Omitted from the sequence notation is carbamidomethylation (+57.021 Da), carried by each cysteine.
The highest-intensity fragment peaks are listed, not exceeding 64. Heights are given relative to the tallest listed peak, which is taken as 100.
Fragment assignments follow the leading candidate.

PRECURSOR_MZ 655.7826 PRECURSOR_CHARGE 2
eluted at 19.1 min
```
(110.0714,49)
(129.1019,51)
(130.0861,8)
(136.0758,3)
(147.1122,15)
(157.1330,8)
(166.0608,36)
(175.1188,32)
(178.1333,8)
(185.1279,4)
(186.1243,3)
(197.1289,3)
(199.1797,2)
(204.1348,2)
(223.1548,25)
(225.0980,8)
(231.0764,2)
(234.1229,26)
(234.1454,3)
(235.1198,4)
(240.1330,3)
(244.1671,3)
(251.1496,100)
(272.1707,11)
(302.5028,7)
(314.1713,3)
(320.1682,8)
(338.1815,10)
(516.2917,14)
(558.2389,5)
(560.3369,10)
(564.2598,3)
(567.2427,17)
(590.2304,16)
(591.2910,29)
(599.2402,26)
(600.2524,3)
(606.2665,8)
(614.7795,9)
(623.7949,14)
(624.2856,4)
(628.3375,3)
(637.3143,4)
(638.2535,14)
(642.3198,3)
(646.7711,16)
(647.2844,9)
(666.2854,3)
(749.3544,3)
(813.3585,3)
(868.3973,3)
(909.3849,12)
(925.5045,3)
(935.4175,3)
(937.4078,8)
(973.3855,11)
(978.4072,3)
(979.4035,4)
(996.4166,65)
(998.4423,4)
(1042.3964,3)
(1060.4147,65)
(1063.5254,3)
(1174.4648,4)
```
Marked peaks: y(1) +R at 175.1188, y(5) at 666.2854, y(6) +F at 813.3585, y(7) +C at 973.3855, y(8) +S at 1060.4147, y(9)^2 +H at 599.2402, b(2) +LH at 251.1496, b(3) +S at 338.1815, y(6)-CH4SO at 749.3544, y(7)-CH4SO at 909.3849, y(8)-CH4SO at 996.4166, y(8)-H2O at 1042.3964, y(9)-CH4SO^2 at 567.2427, y(9)-H2O^2 at 590.2304, b(3)-H2O at 320.1682, a(2) at 223.1548, precursor-H2O^2 at 646.7711, int(HS) at 225.0980, immonium H at 110.0714
Proposed peptide: LHSCFQTM(ox)DR
Assignment confidence: 0.99
Explained intensity: 56% | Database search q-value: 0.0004 | Source protein: Protein kinase C (100116629, A0A7M7LQG2) | Organism: Nasonia vitripennis | Precursor neutral mass: 1309.551 Da | Residues whose order the peaks leave open: Q6-D9

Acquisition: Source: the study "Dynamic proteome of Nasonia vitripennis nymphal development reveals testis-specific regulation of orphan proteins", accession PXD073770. Species sampled: Nasonia vitripennis. The proteins were cleaved with trypsin. Instrument for these spectra: Q Exactive HF.